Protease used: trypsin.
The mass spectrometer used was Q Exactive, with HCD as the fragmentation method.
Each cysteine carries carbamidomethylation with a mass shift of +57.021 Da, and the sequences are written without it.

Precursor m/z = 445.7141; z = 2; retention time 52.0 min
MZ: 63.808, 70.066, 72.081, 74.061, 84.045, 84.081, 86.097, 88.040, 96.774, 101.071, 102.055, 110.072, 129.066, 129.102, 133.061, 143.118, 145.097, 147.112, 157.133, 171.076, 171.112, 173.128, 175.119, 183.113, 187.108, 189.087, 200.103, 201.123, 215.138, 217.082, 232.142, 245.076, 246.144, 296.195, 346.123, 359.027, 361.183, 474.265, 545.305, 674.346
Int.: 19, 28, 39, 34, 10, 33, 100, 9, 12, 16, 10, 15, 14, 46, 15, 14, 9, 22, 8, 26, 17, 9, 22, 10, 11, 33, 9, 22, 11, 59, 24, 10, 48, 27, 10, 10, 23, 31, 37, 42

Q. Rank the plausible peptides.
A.
#1 TDEALEGR - 99%

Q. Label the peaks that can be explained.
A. 175.119 [y1], 232.142 [y2], 361.183 [y3], 474.265 [y4], 545.305 [y5], 674.346 [y6], 217.082 [b2], 346.123 [b3], 74.061 [a1], 189.087 [a2], 245.076 [int(DE)], 84.045 [E-18 immonium], 86.097 [L/I immonium], 88.040 [D immonium], 102.055 [E immonium]

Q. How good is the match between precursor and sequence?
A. The error is -0.5 ppm, given a calculated m/z of 445.7143.

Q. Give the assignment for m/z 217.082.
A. mz=217.082; ion=b2; description=the first 2 residues (TD), charge 1+

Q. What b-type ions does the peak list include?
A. b2 and b3.